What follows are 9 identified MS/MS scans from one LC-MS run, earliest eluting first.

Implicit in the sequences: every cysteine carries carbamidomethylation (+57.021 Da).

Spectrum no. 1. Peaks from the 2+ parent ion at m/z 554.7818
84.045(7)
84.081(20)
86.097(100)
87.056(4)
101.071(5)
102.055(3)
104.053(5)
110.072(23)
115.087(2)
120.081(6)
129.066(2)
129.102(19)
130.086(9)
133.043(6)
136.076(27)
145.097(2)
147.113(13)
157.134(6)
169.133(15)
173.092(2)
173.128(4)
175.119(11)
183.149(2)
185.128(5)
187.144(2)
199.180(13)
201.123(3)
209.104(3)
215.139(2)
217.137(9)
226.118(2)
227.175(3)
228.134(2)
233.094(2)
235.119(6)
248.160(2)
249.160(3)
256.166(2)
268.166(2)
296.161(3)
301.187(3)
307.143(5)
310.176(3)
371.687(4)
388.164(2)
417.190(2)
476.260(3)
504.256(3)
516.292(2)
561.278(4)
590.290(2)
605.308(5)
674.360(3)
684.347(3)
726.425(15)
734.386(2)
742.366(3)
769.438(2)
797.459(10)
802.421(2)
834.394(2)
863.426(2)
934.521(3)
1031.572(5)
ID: (pyro)-QALAHGLQCK (confident)
Precursor mass error: -0.4 ppm
Peak identities:
86.10: imm. L/I
110.07: imm. H
84.08: imm. K-NH3
129.10: y1-H2O
147.11: y1
130.09: y1-NH3
84.05: a1
157.13: int. AL-CO
133.04: imm. C(cam)
307.14: y2
605.31: y5
101.07: imm. Q
185.13: int. AL
371.69: y6++
561.28: b6
504.26: b5
296.16: b3
209.10: int. AH
674.36: b7
742.37: y6
476.26: a5
268.17: a3
417.19: y3-H2O
802.42: b8
256.17: int. ALA

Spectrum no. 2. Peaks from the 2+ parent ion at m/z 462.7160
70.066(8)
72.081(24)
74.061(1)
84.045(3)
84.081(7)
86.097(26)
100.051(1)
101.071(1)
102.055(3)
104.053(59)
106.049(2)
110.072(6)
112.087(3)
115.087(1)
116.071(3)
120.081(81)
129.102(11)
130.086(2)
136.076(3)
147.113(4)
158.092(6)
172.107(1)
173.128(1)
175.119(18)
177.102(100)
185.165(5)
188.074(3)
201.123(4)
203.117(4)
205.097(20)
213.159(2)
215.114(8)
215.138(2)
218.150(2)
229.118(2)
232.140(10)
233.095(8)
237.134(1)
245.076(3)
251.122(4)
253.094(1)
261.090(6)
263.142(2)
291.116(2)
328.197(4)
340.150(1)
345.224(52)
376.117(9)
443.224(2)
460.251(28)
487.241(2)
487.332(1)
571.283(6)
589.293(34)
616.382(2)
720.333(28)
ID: GFMEDLGR (confident)
Precursor mass error: +0.4 ppm
Peak identities:
177.10: a2
120.08: imm. F
104.05: imm. M
345.22: y3
589.29: y5
460.25: y4
720.33: y6
86.10: imm. L/I
205.10: b2
175.12: y1
232.14: y2
376.12: int. MED
233.10: int. ME-CO
215.11: y2-NH3
158.09: y1-NH3
571.28: y5-H2O
261.09: int. ME
328.20: y3-NH3
201.12: int. DL-CO
102.06: imm. E
112.09: imm. R-NH3
84.05: imm. E-H2O
245.08: int. ED
443.22: y4-NH3
229.12: int. DL

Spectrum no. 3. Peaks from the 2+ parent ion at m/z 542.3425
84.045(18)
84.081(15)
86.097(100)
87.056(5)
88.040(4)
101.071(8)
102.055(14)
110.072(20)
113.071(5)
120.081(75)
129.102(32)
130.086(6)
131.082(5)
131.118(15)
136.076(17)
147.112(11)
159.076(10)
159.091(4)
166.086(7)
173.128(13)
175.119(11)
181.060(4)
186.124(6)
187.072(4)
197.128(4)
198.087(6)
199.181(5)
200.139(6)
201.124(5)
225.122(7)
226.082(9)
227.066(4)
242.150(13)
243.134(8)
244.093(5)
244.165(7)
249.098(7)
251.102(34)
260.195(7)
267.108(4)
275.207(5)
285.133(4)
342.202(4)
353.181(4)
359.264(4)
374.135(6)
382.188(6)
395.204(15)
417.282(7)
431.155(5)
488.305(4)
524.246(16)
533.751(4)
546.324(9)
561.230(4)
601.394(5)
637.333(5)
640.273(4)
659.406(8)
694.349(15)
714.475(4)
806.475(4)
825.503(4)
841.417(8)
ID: LQQLIEVLK (confident)
Precursor mass error: +0.5 ppm
Taxon: Ovis aries
Peak identities:
86.10: imm. L/I
129.10: y1-H2O
84.05: imm. E-H2O
84.08: imm. K-NH3
102.06: imm. E
242.15: b2
147.11: y1
101.07: imm. Q
260.20: y2
225.12: b2-NH3
130.09: y1-NH3
601.39: y5
488.31: y4
359.26: y3
714.48: y6
806.48: b7-H2O
353.18: b3-NH3
825.50: y7-NH3
342.20: int. IEV

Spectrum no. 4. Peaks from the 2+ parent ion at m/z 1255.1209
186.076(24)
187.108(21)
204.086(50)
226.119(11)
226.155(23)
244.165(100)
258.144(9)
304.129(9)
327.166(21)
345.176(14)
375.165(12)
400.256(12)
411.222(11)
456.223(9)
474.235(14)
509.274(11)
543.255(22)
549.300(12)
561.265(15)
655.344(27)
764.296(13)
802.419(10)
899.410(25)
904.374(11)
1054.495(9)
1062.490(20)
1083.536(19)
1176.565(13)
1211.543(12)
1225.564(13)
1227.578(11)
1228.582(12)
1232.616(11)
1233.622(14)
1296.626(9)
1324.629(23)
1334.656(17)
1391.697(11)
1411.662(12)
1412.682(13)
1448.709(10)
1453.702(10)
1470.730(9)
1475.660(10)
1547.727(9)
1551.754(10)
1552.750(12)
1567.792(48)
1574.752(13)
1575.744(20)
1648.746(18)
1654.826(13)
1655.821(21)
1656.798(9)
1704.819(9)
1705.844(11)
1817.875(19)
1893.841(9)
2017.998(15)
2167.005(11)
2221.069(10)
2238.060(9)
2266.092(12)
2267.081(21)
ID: SVASFSIYSPHTGIQEYQNGVPK (confident)
Precursor mass error: -0.5 ppm
Peak identities:
244.17: y2
1567.79: y14
226.16: y2-H2O
187.11: b2
327.17: b4-H2O
2267.08: b21 isotope
1655.82: y15 isotope
1817.88: y16
2018.00: y18
561.27: b6-H2O
1233.62: y11 isotope
474.24: b5-H2O
345.18: b4
1176.57: b11
1654.83: y15
400.26: y4
2266.09: b21
2167.01: b20
1232.62: y11
1453.70: y13-NH3
258.14: b3
1704.82: b16
1470.73: y13

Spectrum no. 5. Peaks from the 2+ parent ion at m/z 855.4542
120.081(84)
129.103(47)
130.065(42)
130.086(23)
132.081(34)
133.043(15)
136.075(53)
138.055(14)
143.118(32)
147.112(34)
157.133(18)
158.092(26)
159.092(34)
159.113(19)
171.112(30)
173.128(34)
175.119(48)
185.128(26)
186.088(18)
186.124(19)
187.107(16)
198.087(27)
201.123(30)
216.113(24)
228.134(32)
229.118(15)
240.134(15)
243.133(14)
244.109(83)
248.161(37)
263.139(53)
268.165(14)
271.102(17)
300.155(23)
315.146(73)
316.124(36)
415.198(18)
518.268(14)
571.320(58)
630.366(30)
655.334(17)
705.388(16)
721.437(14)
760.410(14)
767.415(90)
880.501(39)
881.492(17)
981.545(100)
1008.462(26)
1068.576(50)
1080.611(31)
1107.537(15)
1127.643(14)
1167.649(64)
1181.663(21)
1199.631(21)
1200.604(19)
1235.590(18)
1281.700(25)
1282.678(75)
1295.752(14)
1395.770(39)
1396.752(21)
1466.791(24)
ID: GWALDSVTIHNEVLR (confident)
Precursor mass error: +2.4 ppm
Peak identities:
981.55: y8
767.42: y6
244.11: b2
1282.68: y11
315.15: b3
1167.65: y10
175.12: y1
1395.77: y12
880.50: y7
159.09: imm. W
1080.61: y9
630.37: y5
158.09: y1-NH3
216.11: a2
1466.79: y13
300.16: int. ALD

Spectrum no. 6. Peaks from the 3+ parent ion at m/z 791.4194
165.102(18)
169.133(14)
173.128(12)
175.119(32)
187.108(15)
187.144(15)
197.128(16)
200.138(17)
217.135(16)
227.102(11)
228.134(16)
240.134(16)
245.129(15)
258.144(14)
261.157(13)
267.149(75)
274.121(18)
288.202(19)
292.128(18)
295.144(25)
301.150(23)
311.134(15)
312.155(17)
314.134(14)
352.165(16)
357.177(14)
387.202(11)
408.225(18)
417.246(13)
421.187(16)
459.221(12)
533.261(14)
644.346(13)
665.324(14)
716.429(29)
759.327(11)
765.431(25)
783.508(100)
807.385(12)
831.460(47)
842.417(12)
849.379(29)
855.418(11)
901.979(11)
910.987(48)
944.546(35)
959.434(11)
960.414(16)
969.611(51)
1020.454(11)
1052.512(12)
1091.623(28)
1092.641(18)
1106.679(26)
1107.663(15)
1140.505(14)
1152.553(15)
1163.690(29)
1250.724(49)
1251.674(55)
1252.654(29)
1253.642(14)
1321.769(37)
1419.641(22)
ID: FFGSLPESWASGHSVPVITVVR (probable)
Precursor mass error: +1.6 ppm
Peak identities:
783.51: y7
267.15: a2
969.61: y9
1250.72: y12
910.99: y17++
1321.77: y13
175.12: y1
1163.69: y11
1106.68: y10
295.14: b2
274.12: int. FGS-H2O
292.13: int. FGS
240.13: int. GSL-H2O
352.17: b3
421.19: b4-H2O
258.14: int. GSL
314.13: int. PES
901.98: y17-H2O++
Probable co-eluting peptide: LQDLCEVQMLYQGMQEEQK (3+, m/z 790.70): b3 357.18, y4 533.26, y7 849.38, y9 1140.51

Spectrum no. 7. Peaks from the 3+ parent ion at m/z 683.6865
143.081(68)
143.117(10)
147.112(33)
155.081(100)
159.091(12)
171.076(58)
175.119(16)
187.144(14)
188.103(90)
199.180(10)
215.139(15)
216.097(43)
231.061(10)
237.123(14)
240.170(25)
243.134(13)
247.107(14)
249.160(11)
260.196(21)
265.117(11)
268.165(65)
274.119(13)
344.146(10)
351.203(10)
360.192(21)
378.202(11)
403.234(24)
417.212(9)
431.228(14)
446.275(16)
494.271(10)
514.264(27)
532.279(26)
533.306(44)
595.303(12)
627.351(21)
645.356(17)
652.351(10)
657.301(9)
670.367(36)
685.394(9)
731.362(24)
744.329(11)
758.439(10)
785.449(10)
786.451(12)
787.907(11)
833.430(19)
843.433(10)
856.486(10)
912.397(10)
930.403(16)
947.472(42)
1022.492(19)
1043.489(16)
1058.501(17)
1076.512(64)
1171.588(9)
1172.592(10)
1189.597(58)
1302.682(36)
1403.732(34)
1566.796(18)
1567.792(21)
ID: NTPGIYTLLENYHSWIK (confident)
Precursor mass error: +0.5 ppm
Taxon: Ovis aries
Peak identities:
155.08: int. PG
188.10: a2
268.17: int. PGI
1076.51: y8
1189.60: y9
533.31: y4
216.10: b2
947.47: y7
670.37: y5
1302.68: y10
1403.73: y11
147.11: y1
532.28: int. PGIYT
1567.79: y12 isotope
360.19: int. IYT-H2O
260.20: y2
833.43: y6
1566.80: y12
645.36: int. PGIYTL
1058.50: y8-H2O
446.28: y3
215.14: int. TL
187.14: int. TL-CO
237.12: int. YT-CO
247.11: int. YT-H2O
431.23: int. PGIY
243.13: int. LE
274.12: int. SW
595.30: y9++
159.09: imm. W
378.20: int. IYT
265.12: int. YT
1172.59: y9-H2O isotope
652.35: y5-H2O
1171.59: y9-H2O

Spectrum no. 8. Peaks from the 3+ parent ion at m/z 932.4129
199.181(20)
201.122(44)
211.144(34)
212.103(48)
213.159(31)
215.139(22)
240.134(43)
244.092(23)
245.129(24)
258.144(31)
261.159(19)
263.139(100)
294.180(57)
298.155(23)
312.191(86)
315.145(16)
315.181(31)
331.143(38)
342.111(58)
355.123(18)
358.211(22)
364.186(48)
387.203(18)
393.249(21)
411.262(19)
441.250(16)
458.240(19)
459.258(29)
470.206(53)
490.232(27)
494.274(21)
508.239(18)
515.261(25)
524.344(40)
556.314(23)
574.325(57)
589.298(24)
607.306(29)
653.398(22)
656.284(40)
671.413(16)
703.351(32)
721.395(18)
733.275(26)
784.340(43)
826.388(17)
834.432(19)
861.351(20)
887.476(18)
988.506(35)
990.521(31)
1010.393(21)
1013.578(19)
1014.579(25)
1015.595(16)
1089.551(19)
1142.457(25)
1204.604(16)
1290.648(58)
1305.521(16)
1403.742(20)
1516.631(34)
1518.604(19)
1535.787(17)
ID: IGSIFGAWCSLSPNYDQDGAWKYC (probable)
Precursor mass error: +0.5 ppm
Peak identities:
342.11: y2
470.21: y3
784.34: y6
240.13: b3-H2O
656.28: y4
1516.63: y12
258.14: b3
1142.46: y9
1010.39: y8-NH3
1305.52: y10

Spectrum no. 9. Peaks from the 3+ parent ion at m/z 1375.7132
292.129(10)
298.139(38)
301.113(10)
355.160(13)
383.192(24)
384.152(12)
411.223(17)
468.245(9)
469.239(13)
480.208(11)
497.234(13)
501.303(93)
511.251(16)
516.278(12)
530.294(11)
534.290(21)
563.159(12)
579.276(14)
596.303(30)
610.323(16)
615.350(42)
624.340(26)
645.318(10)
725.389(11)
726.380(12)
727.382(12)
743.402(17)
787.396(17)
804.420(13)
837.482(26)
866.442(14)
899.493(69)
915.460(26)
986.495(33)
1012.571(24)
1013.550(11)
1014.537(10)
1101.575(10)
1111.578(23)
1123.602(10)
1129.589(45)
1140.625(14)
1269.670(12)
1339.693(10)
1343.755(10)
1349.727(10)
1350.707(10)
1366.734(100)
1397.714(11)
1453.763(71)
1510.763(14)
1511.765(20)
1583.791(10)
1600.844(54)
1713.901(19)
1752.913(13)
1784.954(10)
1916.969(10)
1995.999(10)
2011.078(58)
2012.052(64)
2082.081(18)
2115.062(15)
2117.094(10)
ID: EYKLPDGNIVPIGDQLYQAPEALFSPEQLGVQNPGLSK (probable)
Precursor mass error: +1.7 ppm
Taxon: Ovis aries
Peak identities:
1366.73: y13
501.30: y5
1453.76: y14
899.49: y9
2011.08: y19
1600.84: y15
1129.59: b10
615.35: y6
298.14: int. APE
596.30: int. PDGNIV
383.19: int. LPDG
1012.57: y10
1111.58: b10-H2O
534.29: b4
1511.77: b14
1713.90: y16
2082.08: y20
411.22: int. PEAL
743.40: y7
511.25: int. PIGDQ
2115.06: b19
1140.63: y11
355.16: int. PEQ
497.23: int. PDGNI
1752.91: b16
727.38: y14++
726.38: y7-NH3
384.15: int. PDGN
1269.67: y12
516.28: b4-H2O
725.39: y7-H2O
1349.73: y13-NH3
1583.79: y15-NH3
1123.60: y11-NH3
1784.95: y17
292.13: int. YQ
301.11: int. GDQ
468.25: int. PEQL

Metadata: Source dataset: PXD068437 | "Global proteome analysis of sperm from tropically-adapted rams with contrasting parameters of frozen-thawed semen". Sampled organism(s): Ovis aries. Washed sperm lysed in urea buffer, acetone-precipitated, reduced with DTT, alkylated with iodoacetamide, trypsin digested, C18 desalted; nano-UHPLC C18 with 170 min gradient, Q Exactive Plus, positive-mode DDA top-20 HCD, technical duplicates. The peptides result from digestion with trypsin. The instrument used was Q Exactive Plus.